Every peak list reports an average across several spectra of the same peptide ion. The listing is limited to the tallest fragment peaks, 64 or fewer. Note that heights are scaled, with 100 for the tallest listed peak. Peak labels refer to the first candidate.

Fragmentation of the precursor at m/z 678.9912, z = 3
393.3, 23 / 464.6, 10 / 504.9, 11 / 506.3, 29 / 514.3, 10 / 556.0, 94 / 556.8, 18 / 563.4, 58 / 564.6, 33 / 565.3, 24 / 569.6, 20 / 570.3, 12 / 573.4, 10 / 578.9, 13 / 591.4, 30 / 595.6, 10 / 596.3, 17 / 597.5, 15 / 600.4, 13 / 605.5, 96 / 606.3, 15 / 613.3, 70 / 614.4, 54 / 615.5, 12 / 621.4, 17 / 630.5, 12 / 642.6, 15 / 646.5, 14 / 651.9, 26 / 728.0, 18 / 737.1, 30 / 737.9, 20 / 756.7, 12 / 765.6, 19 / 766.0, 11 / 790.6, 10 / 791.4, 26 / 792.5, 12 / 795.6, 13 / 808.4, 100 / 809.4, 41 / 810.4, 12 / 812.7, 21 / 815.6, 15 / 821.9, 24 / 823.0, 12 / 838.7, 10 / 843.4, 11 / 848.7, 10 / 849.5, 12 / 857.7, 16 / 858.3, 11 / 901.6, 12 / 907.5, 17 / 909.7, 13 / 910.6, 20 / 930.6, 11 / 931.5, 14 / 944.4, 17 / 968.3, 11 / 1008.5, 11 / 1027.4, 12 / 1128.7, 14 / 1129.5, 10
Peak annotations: y3 +AM[Oxidation]R (393.3), y4 +L (506.3), y5 +G (563.4), y7 +MN (808.4), y8 +V (907.5), y9 +T (1008.5), y9++ (504.9), y17+++ (613.3), b8 (843.4), b10 +LA (1027.4), b10++ (514.3), b11 +T (1128.7), b14++ +VMN (737.1), b15++ +G (765.6), b16++ +L (821.9), b17++ +A (857.7), y7-NH3 (791.4), b12-H2O++ (605.5), y15+++ or b11-H2O++ (556.0), y7-NH3 isotope (792.5), y7 isotope (809.4), b11 isotope (1129.5)
Peptide call: VVGDHMGM[Oxidation]LATVMNGLAM[Oxidation]R
Est. probability: 0.55
Also possible: VVGDHM[Oxidation]GMLATVMNGLAM[Oxidation]R, 0.40
Protein match: Uridylate kinase (pyrH, P0A7E9) | Position in protein: 74-92

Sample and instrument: Derived from Escherichia coli. Fragmented using CID. The fragment scans are low resolution (about ±0.5 m/z).